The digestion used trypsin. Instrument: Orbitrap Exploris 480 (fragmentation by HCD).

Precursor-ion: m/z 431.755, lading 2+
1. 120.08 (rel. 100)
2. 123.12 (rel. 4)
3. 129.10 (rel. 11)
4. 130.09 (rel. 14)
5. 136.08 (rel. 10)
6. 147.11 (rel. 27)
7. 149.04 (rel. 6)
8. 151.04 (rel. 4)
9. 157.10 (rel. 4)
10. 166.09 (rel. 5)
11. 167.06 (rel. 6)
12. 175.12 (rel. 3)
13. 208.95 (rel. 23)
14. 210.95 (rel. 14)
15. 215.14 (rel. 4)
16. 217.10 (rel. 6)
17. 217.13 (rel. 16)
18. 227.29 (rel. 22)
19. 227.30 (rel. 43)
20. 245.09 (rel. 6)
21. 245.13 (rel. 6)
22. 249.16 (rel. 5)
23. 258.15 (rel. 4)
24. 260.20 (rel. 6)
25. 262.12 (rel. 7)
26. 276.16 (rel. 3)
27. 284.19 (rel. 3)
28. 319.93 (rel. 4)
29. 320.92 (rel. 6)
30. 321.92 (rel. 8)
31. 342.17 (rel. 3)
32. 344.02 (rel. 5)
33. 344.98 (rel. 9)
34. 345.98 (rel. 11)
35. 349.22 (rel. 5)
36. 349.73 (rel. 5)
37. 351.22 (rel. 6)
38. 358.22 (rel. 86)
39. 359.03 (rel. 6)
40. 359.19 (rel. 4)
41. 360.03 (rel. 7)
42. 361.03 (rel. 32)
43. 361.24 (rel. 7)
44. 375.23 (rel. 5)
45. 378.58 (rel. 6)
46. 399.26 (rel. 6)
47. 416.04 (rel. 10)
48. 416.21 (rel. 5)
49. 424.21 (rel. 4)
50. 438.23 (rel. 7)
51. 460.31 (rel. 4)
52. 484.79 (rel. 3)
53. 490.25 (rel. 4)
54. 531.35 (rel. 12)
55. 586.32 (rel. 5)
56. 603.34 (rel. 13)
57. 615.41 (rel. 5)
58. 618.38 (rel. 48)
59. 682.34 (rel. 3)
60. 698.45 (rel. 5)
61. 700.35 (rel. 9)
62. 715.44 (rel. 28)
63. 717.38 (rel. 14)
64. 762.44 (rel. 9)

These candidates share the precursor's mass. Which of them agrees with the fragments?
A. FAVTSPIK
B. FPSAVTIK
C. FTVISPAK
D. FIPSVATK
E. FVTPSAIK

(B)
How many b and y ions match? 4 for A, 9 for B, 3 for C, 3 for D and 4 for E.

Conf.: 0.99
Fragment annotation: 120.08 -> immonium F | 129.10 -> y1-H2O | 130.09 -> y1-NH3 | 147.11 -> y1 | 215.14 -> int TI | 217.13 -> a2 | 245.13 -> b2 | 258.15 -> int SAV | 260.20 -> y2 | 349.22 -> y7-H2O^2 | 358.22 -> y7^2 | 359.19 -> int SAVT | 361.24 -> y3 | 460.31 -> y4 | 531.35 -> y5 | 618.38 -> y6 | 715.44 -> y7